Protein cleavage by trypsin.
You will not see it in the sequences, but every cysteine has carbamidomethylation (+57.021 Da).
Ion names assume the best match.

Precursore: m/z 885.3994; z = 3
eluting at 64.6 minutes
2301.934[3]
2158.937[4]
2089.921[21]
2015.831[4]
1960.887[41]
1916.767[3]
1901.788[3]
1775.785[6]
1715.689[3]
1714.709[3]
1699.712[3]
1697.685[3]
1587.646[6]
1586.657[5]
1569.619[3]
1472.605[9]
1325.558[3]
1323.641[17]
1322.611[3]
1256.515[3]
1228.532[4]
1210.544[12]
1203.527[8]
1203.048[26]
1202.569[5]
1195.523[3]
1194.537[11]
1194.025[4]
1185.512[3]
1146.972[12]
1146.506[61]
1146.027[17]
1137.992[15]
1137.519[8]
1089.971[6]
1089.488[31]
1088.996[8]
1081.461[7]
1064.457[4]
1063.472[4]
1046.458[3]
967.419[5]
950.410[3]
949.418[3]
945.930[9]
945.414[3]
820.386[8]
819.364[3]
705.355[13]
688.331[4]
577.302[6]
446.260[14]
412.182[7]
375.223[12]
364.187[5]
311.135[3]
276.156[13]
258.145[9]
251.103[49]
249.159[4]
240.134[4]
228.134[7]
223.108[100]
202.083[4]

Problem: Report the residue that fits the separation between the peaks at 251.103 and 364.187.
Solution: The difference is 113.084, which corresponds to leucine or isoleucine (L/I), residue mass 113.084.

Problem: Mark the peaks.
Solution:
- 276.156: y2 +EK
- 375.223: y3 +V
- 446.260: y4 +A
- 577.302: y5 +M
- 705.355: y6 +Q
- 820.386: y7 +D
- 949.418: y8 +E
- 1063.472: y9 +N
- 1210.544: y10 +F
- 1325.558: y11 +D
- 1775.785: y14 +FRF
- 945.414: y15²⁺ +N
- 1960.887: y16 +A
- 2089.921: y17 +E
- 1088.996: y18²⁺ +S
- 251.103: b2 +SY
- 364.187: b3 +I
- 258.145: y2-H2O
- 688.331: y6-NH3
- 1046.458: y9-NH3
- 2158.937: y18-H2O
- 1194.025: y20-NH3²⁺
- 223.108: a2
- 202.083: internal-NS
- 228.134: internal-IN

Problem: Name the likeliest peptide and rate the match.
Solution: SYINSEANFRFDFNEDQMAVEK (0.99)

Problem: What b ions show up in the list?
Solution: b2 and b3.